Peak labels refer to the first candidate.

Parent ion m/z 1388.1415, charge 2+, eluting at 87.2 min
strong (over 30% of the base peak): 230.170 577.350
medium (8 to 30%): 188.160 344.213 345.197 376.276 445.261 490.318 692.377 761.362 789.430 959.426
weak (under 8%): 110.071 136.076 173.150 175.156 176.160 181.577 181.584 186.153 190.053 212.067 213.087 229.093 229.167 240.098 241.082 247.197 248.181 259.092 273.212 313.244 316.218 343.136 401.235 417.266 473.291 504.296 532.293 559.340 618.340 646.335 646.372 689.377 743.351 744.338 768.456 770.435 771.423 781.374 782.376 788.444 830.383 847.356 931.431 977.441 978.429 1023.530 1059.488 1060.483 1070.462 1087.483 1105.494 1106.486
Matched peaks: y1 +K[TMT6plex] 376.276 | y2 +N 490.318 | y3 +S 577.350 | y5 +PN 788.444 | b1 +[TMT6plex]-N 344.213 | b2 +T 445.261 | b3 +S 532.293 | b4 +N 646.335 | b5 +D 761.362 | b7 +SE 977.441 | b8 +Q 1105.494 | y2-NH3 473.291 | y3-H2O 559.340 | y5-H2O 770.435 | y5-NH3 771.423 | b5-H2O 743.351 | b5-NH3 744.338 | b6-H2O 830.383 | b7-H2O 959.426 | b8-H2O 1087.483 | a1 316.218 | a2 417.266 | a3 504.296 | a4 618.340 | int(NN) 229.093 | int(NNN) 343.136 | tag ion 230.170
Interpretation: [TMT6plex]-NTSNDSEQINNNLS[Phospho]FPNSNK[TMT6plex], favoured / [TMT6plex]-NTSNDS[Phospho]EQINNNLSFPNSNK[TMT6plex], outside chance
Neutral mass: 2774.268 Da

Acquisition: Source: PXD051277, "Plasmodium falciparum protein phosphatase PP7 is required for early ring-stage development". organism=Plasmodium falciparum 3D7. Recorded for this sample: strain: 3D7 DiCre PP7-HA:loxP; material: schizonts (saponin-lysed parasite pellet); medium: RPMI 1640 with Albumax II in human erythrocytes; extract: SMOAC phosphopeptide enrichment, basic reversed-phase fractionation; tmt channels: vehicle (DMSO) vs rapamycin-induced PP7 disruption, 5 each; fraction: fraction 4. Protein digestion was performed with trypsin. MS instrument: Orbitrap Eclipse | fragmentation: HCD.